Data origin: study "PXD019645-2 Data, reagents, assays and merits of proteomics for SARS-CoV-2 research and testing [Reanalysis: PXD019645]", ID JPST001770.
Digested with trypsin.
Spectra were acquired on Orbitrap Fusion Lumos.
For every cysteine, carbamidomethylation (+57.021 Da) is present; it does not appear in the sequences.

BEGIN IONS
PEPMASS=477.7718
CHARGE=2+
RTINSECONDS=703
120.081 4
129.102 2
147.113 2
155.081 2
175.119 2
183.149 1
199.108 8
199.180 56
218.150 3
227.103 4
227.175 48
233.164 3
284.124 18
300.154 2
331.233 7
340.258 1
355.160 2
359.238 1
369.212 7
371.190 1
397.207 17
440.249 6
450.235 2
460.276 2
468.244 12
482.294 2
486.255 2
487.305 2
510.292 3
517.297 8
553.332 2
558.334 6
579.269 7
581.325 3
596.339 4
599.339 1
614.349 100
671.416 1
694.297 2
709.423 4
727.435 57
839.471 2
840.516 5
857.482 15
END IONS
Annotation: 175.119 [y1 +R], 558.334 [y5], 671.416 [y6 +L], 857.482 [y8 +EG], 227.103 [b2 +PE], 284.124 [b3 +G], 397.207 [b4 +L], 468.244 [b5 +A], 581.325 [b6 +L], 839.471 [y8-H2O], 450.235 [b5-H2O], 199.108 [a2], 369.212 [a4], 440.249 [a5], 553.332 [a6], 300.154 [EGL internal], 371.190 [EGLA internal]
Sequence: PEGLALQAR
ID confidence: more likely than not, 75%